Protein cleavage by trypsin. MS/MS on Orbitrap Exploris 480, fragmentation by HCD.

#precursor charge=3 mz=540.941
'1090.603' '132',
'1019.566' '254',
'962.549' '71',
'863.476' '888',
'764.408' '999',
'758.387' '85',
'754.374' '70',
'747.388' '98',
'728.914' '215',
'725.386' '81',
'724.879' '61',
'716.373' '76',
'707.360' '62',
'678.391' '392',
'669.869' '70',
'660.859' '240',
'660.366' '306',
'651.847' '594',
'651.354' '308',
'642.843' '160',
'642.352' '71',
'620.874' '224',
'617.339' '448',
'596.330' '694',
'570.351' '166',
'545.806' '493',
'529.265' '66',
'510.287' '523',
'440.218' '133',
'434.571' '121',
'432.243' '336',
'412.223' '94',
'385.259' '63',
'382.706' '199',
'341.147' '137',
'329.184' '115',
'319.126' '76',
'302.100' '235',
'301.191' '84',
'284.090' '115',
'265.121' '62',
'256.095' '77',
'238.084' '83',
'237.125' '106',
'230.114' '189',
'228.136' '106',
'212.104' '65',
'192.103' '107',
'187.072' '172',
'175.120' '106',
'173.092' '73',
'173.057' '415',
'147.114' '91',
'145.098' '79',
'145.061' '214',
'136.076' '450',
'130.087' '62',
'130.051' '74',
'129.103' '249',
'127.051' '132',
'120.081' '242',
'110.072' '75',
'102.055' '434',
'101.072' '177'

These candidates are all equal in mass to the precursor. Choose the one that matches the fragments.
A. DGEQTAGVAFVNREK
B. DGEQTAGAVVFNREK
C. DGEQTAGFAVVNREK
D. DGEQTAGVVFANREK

D fits best. In terms of matched b and y ions, the counts are 13 for A, 11 for B, 11 for C and 16 for D.

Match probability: 99%
Peak identities:
- y1, 147.114
- y5, 617.339
- y6, 764.408
- y6²⁺, 382.706
- y7, 863.476
- y7²⁺, 432.243
- y8, 962.549
- y9, 1019.566
- y9²⁺, 510.287
- y10, 1090.603
- y10²⁺, 545.806
- y11²⁺, 596.330
- y12²⁺, 660.366
- y13²⁺, 724.879
- b2, 173.057
- b3, 302.100
- y1-H2O, 129.103
- y1-NH3, 130.087
- y6-NH3, 747.388
- y12-H2O²⁺, 651.354
- y12-NH3²⁺, 651.847
- y13-NH3²⁺, 716.373
- b3-H2O, 284.090
- a2, 145.061
- internal-TA-CO, 145.098
- internal-TA, 173.092
- internal-GE, 187.072
- internal-QT-H2O, 212.104
- internal-AGV, 228.136
- internal-QT, 230.114
- internal-TAGV, 329.184
- imm(Q), 101.072
- imm(E), 102.055
- imm(F), 120.081
- y13²⁺ iso1, 725.386